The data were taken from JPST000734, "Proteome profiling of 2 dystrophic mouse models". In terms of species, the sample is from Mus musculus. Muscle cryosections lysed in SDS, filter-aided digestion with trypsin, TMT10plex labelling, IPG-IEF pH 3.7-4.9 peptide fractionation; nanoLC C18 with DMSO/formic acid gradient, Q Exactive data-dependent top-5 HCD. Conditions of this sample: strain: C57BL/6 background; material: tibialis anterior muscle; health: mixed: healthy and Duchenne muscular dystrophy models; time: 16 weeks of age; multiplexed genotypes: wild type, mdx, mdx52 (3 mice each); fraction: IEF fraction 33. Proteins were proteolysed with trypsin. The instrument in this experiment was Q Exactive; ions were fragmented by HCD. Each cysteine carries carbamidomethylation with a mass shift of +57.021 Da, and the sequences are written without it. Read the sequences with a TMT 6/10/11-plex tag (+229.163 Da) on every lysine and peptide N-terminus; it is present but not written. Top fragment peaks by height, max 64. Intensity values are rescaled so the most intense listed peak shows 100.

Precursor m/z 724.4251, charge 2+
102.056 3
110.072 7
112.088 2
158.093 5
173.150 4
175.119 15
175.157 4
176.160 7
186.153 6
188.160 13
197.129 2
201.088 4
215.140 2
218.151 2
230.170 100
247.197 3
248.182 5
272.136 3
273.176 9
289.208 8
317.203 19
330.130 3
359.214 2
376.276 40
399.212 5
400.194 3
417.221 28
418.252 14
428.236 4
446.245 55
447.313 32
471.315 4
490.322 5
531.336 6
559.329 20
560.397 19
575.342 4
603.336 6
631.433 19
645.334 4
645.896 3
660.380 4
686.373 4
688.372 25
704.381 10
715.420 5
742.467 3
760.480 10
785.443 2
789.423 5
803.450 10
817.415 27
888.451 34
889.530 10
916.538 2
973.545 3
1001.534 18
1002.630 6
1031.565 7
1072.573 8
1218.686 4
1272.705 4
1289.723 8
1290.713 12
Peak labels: y1 +K = 376.276, y2 +A = 447.313, y3 +L = 560.397, y4 +A = 631.433, y5 +E = 760.480, b1 +S = 317.203, b2 +E = 446.245, b3 +I = 559.329, b4 +E = 688.372, b5 +E = 817.415, b6 +A = 888.451, b7 +L = 1001.534, b8 +A = 1072.573, y5-H2O = 742.467, b2-H2O = 428.236, a1 = 289.208, a2 = 418.252, a3 = 531.336, a4 = 660.380, a5 = 789.423, a7 = 973.545, precursor-H2O++ = 715.420, EA internal = 201.088, EEA internal = 330.130, Imm-E = 102.056, intact tag = 230.170
Sequence: SEIEEALAK
Assignment confidence: almost certain, 99%
Calculated monoisotopic mass: 1446.8336 Da
Matched intensity: 68%
Protein's organism: Mus musculus
Observed mass: 1446.836 Da
Cleavage: one end was not made by the enzyme